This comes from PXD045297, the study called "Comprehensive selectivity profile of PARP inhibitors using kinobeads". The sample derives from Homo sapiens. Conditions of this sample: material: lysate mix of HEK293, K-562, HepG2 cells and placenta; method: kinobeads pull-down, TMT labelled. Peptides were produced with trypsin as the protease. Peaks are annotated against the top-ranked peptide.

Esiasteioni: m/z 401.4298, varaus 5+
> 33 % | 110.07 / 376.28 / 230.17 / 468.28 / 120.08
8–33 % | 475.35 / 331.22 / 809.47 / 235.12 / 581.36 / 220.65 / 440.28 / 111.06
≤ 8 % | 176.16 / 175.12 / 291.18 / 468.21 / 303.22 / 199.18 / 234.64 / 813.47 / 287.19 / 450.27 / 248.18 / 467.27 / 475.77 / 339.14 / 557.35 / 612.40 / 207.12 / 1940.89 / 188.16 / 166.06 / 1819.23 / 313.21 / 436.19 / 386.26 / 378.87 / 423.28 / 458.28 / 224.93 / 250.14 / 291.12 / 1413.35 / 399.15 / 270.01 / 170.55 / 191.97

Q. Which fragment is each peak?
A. imm(H) (110.07), imm(F) (120.08), int PH-CO (207.12), cleaved tag (230.17), b2^2+ (234.64), int PH (235.12), b3^2+ (291.18), a1 (303.22), b1 (331.22), int HSN (339.14), y1 (376.28), int PHSN (436.19), a2 (440.28), b2-H2O (450.27), b2 (468.28), y2 (475.35), y6^2+ (475.77), b3 (581.36), y3 (612.40), b5 (809.47), y5 (813.47)

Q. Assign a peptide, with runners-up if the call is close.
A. {"(tmt)-THLLDFPHSNHVK(tmt)": 0.99}